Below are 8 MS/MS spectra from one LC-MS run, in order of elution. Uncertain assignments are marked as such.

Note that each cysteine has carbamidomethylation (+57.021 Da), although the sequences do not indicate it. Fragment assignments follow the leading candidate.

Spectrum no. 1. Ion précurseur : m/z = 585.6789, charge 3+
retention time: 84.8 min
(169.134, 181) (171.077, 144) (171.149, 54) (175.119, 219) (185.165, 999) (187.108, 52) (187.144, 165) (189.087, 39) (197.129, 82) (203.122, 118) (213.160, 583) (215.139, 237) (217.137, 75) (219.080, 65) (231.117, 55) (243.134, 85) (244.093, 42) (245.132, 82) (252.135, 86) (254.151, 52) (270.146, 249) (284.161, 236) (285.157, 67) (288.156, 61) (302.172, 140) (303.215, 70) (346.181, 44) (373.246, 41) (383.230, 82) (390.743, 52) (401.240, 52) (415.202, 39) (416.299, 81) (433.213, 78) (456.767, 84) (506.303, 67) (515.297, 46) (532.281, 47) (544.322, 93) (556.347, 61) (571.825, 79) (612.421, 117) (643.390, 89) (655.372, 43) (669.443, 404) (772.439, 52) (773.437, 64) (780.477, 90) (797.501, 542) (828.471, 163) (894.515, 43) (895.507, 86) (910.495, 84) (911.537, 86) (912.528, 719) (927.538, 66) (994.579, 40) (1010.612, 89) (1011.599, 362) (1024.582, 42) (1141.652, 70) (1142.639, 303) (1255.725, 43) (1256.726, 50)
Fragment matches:
* 175.119 = y(1) +R
* 303.215 = y(2) +K
* 416.299 = y(3) +L
* 612.421 = y(5) +PV
* 669.443 = y(6) +G
* 797.501 = y(7) +Q
* 912.528 = y(8) +N(deam)
* 456.767 = y(8)^2
* 1011.599 = y(9) +V
* 506.303 = y(9)^2
* 1142.639 = y(10) +M
* 571.825 = y(10)^2
* 1255.725 = y(11) +I
* 213.160 = b(2) +LV
* 780.477 = y(7)-17
* 390.743 = y(7)-17^2
* 895.507 = y(8)-17
* 994.579 = y(9)-17
* 185.165 = a(2)
* 169.134 = int(PV-28)
* 171.077 = int(ST-18)
* 187.108 = int(VS)
* 187.144 = int(TI-28)
* 189.087 = int(ST)
* 197.129 = int(PV)
* 203.122 = int(MV-28)
* 215.139 = int(TI)
* 217.137 = int(IM-28)
* 231.117 = int(MV)
* 244.093 = int(N(deam)Q)
* 245.132 = int(IM)
* 254.151 = int(GPV)
* 270.146 = int(VST-18)
* 284.161 = int(STI-18)
* 288.156 = int(VST)
* 302.172 = int(STI)
* 346.181 = int(TIM)
* 401.240 = int(VSTI)
* 433.213 = int(STIM)
* 1256.726 = y(11)+i
Candidate: LVVSTIMVN(deam)QGPVLKR (99%)
Calculated mass: 1754.0124 Da; Organism: Fusobacterium nucleatum; Precursor neutral mass: 1754.015 Da

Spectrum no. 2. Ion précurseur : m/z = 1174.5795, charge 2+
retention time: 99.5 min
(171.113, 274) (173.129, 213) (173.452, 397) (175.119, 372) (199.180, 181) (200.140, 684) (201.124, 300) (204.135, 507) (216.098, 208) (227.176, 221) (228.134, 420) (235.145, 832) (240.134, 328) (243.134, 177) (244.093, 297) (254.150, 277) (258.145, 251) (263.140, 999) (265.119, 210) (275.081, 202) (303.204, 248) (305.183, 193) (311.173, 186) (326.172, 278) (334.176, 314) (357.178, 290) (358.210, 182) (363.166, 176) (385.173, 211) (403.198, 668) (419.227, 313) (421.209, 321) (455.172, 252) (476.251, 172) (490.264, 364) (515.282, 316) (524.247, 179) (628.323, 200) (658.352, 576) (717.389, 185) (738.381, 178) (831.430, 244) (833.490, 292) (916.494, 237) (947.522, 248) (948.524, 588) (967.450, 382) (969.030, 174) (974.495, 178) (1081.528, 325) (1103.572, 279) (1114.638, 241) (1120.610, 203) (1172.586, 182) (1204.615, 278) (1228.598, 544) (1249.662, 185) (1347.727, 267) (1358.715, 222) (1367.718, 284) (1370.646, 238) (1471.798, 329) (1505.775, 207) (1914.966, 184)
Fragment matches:
* 305.183 = y(3) +GTK
* 419.227 = y(4) +N
* 490.264 = y(5) +A
* 717.389 = y(7) +NL
* 831.430 = y(8) +N
* 1081.528 = y(10) +SY
* 1228.598 = y(11) +F
* 263.140 = b(2) +YV
* 334.176 = b(3) +A
* 421.209 = b(4) +S
* 403.198 = b(4)-18
* 235.145 = a(2)
* 240.134 = int(VAS-18)
* 258.145 = int(VAS)
* 275.081 = int(CGG)
Candidate: YVASICGGPTIFSYNNLANGTK via the M+1 peak (90%)
Calculated mass: 2346.1314 Da; Organism: Fusobacterium nucleatum; Precursor neutral mass: 2347.144 Da (M+1 peak)

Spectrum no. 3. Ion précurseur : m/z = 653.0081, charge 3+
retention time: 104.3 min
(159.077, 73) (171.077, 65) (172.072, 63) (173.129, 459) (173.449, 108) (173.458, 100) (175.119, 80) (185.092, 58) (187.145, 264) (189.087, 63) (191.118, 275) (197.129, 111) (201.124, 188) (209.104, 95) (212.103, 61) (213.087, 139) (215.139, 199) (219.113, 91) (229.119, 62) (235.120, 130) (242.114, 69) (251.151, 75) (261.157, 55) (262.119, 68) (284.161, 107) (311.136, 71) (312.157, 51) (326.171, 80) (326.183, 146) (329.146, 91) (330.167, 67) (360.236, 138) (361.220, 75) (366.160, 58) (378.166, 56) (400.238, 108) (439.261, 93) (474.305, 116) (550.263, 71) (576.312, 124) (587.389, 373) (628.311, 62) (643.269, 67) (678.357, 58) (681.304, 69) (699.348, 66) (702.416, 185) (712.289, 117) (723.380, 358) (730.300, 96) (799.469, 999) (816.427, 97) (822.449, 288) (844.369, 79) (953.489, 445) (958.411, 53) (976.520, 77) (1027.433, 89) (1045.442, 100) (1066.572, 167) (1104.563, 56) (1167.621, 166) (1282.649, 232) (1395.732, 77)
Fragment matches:
* 360.236 = y(3) +RGK
* 576.312 = y(5) +TD
* 723.380 = y(6) +F
* 822.449 = y(7) +V
* 953.489 = y(8) +M
* 1066.572 = y(9) +I
* 1167.621 = y(10) +T
* 1282.649 = y(11) +D
* 1395.732 = y(12) +L
* 215.139 = b(2) +IT
* 197.129 = b(2)-18
* 284.161 = b(3)-18
* 187.145 = a(2)
* 312.157 = int(TLD-18)
* 330.167 = int(TLD)
Candidate: ITSASTLDTIMVFTDRGK via the M+1 peak (99%)
Calculated mass: 1955.0034 Da; Organism: Fusobacterium nucleatum; Precursor neutral mass: 1956.002 Da (M+1 peak)

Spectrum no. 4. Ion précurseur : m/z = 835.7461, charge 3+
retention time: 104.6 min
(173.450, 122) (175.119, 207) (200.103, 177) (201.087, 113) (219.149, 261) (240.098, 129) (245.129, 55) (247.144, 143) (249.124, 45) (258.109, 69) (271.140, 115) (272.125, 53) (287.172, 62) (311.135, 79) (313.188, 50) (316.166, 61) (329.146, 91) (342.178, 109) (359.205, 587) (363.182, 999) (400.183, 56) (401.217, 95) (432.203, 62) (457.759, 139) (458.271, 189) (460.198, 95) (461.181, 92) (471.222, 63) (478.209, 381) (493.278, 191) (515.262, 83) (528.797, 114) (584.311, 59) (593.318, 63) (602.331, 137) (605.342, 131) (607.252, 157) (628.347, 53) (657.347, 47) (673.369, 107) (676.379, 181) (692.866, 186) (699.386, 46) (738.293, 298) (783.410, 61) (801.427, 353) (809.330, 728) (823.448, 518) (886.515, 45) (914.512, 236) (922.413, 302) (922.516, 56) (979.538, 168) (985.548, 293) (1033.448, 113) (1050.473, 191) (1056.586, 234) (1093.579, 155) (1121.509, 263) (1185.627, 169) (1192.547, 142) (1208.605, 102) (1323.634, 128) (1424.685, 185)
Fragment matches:
* 175.119 = y(1) +R
* 363.182 = y(3) +GM
* 478.209 = y(4) +N(deam)
* 607.252 = y(5) +E
* 738.293 = y(6) +M
* 809.330 = y(7) +A
* 922.413 = y(8) +I
* 1050.473 = y(9) +Q
* 1121.509 = y(10) +A
* 1192.547 = y(11) +A
* 287.172 = b(3) +KGT
* 602.331 = b(6) +PFA
* 673.369 = b(7) +A
* 801.427 = b(8) +Q
* 401.217 = b(8)^2
* 914.512 = b(9) +I
* 457.759 = b(9)^2
* 985.548 = b(10) +A
* 493.278 = b(10)^2
* 1056.586 = b(11) +A
* 528.797 = b(11)^2
* 1185.627 = b(12) +E
* 593.318 = b(12)^2
* 657.347 = b(13)^2 +Q
* 692.866 = b(14)^2 +A
* 460.198 = y(4)-18
* 461.181 = y(4)-17
* 1033.448 = y(9)-17
* 783.410 = b(8)-18
* 886.515 = a(9)
* 200.103 = int(AQ)
* 201.087 = int(AE)
* 240.098 = int(EQ-18)
* 245.129 = int(PF)
* 258.109 = int(EQ)
* 271.140 = int(AAQ)
* 272.125 = int(AAE)
* 311.135 = int(AEQ-18)
* 313.188 = int(AQI)
* 316.166 = int(PFA)
* 329.146 = int(AEQ)
* 400.183 = int(AAEQ)
* 515.262 = int(PFAAQ)
* 628.347 = int(PFAAQI)
Candidate: KGTPFAAQIAAEQAAQIAMEN(deam)GMR (99%)
Calculated mass: 2504.2152 Da; Organism: Fusobacterium nucleatum; Precursor neutral mass: 2504.216 Da

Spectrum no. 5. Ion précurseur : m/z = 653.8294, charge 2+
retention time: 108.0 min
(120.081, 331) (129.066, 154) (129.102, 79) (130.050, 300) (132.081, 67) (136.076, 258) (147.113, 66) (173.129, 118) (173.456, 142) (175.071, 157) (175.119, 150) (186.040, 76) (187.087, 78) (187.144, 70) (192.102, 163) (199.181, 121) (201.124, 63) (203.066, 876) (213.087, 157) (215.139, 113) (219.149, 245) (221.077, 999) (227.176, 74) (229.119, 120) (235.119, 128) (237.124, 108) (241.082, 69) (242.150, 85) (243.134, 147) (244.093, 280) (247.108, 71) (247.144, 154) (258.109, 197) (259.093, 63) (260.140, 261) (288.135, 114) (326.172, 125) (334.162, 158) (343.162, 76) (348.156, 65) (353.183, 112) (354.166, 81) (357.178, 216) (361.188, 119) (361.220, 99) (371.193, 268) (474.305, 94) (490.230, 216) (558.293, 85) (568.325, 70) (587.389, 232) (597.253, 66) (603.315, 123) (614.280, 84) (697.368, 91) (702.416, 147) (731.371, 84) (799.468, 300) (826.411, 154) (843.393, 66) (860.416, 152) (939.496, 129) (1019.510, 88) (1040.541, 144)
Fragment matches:
* 175.119 = y(1) +R
* 568.325 = y(4) +FVF
* 697.368 = y(5) +E
* 826.411 = y(6) +E
* 939.496 = y(7) +L
* 1040.541 = y(8) +T
* 247.108 = b(2)-18
* 348.156 = b(3)-18
* 237.124 = a(2)
* 120.081 = imm(F)
* 136.076 = imm(Y)
Candidate: YTTLEEFVFR via the M+2 peak (95%)
Calculated mass: 1303.6449 Da; Organism: Fusobacterium nucleatum; Precursor neutral mass: 1305.644 Da (M+2 peak)

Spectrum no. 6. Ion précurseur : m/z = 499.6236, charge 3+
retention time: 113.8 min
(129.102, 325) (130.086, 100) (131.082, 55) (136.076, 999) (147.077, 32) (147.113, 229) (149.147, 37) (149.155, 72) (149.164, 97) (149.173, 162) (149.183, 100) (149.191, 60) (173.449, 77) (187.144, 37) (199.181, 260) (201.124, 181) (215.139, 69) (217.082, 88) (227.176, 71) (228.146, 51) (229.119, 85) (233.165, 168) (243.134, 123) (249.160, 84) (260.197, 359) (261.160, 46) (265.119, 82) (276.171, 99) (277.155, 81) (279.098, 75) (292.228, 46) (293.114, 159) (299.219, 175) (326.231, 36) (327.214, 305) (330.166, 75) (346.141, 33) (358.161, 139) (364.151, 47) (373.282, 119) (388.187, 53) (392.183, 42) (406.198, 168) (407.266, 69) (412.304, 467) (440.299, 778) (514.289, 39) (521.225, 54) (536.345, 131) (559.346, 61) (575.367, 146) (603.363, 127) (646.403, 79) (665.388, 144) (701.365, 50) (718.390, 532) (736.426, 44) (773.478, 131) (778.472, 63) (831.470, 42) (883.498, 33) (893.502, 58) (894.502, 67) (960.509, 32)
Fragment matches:
* 147.113 = y(1) +K
* 260.197 = y(2) +L
* 373.282 = y(3) +L
* 187.144 = y(3)^2
* 536.345 = y(4) +Y
* 665.388 = y(5) +E
* 778.472 = y(6) +L
* 893.502 = y(7) +D
* 228.146 = b(2) +RA
* 327.214 = b(3) +V
* 440.299 = b(4) +L
* 603.363 = b(5) +Y
* 718.390 = b(6) +D
* 831.470 = b(7) +L
* 960.509 = b(8) +E
* 129.102 = y(1)-18
* 130.086 = y(1)-17
* 701.365 = b(6)-17
* 299.219 = a(3)
* 412.304 = a(4)
* 575.367 = a(5)
* 199.181 = int(LL-28)
* 201.124 = int(DL-28)
* 215.139 = int(LE-28)
* 227.176 = int(LL)
* 229.119 = int(DL)
* 243.134 = int(LE)
* 249.160 = int(LY-28)
* 265.119 = int(EY-28)
* 277.155 = int(LY)
* 279.098 = int(YD)
* 293.114 = int(EY)
* 358.161 = int(DLE)
* 388.187 = int(LEY-18)
* 392.183 = int(LYD)
* 406.198 = int(LEY)
* 521.225 = int(YDLE)
* 136.076 = imm(Y)
* 894.502 = y(7)+i
Candidate: RAVLYDLEYLLK via the M+1 peak (99%)
Calculated mass: 1494.8446 Da; Organism: Fusobacterium nucleatum; Precursor neutral mass: 1495.849 Da (M+1 peak)

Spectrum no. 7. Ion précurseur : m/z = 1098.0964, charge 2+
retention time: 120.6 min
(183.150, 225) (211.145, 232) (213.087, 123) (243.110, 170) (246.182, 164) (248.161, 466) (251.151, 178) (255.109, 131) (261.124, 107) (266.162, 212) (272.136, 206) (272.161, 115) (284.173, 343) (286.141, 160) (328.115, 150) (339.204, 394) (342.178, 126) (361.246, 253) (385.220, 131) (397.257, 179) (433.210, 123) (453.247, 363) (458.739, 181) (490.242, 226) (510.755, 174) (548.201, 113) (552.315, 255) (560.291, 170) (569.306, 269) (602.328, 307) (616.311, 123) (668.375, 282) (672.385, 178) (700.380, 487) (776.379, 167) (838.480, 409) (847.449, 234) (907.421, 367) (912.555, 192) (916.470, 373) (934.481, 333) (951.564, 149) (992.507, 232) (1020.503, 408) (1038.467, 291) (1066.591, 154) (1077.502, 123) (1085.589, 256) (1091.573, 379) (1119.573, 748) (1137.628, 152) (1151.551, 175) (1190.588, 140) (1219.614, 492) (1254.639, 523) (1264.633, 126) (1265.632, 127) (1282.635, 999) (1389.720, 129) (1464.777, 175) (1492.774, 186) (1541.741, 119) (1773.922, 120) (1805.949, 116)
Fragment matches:
* 248.161 = y(2) +TK
* 361.246 = y(3) +I
* 912.555 = y(8)
* 272.136 = b(2) +RD
* 385.220 = b(3) +I
* 776.379 = b(6) +PMY
* 907.421 = b(7) +M
* 1020.503 = b(8) +I
* 1119.573 = b(9) +V
* 560.291 = b(9)^2
* 1282.635 = b(10) +Y
* 1492.774 = b(12) +PL
* 255.109 = b(2)-17
* 1264.633 = b(10)-18
* 992.507 = a(8)
* 1091.573 = a(9)
* 1254.639 = a(10)
* 1464.777 = a(12)
* 339.204 = int(PLQ)
* 342.178 = int(QNV)
* 453.247 = int(PLQN)
* 552.315 = int(PLQNV)
* 1265.632 = b(10)-18+i
Candidate: RDIPMYMIVYPLQNVITK via the M+1 peak (99%)
Calculated mass: 2193.1690 Da; Organism: Fusobacterium nucleatum; Precursor neutral mass: 2194.178 Da (M+1 peak)

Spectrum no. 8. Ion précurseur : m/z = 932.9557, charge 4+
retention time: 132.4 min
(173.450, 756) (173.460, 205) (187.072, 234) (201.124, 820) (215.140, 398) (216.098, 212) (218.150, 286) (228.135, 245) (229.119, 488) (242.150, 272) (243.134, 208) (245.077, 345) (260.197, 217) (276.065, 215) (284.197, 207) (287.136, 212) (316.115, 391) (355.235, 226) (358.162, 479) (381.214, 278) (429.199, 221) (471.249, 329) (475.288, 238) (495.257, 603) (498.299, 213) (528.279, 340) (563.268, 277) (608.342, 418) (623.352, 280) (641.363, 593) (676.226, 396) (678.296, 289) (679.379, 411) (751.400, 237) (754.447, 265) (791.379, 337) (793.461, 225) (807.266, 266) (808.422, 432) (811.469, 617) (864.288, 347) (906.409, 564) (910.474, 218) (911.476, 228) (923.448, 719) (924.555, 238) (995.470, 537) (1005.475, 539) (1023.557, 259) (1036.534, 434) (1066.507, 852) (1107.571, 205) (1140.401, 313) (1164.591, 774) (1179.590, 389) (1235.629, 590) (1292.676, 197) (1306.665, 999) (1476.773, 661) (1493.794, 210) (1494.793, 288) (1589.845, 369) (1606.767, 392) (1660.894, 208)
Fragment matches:
* 563.268 = y(5)
* 678.296 = y(6) +D
* 791.379 = y(7) +I
* 906.409 = y(8) +D
* 1005.475 = y(9) +V
Candidate: ETTDFAAGQVGIMLADELNYGVVTNLVDIDTEGEK via the M+1 peak (55%); none of these (45%)
Precursor neutral mass: 3727.794 Da (M+1 peak)

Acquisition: Source species: Fusobacterium nucleatum subsp. nucleatum ATCC 23726. For digestion, trypsin was used. Fragmentation: HCD; instrument: Orbitrap Fusion.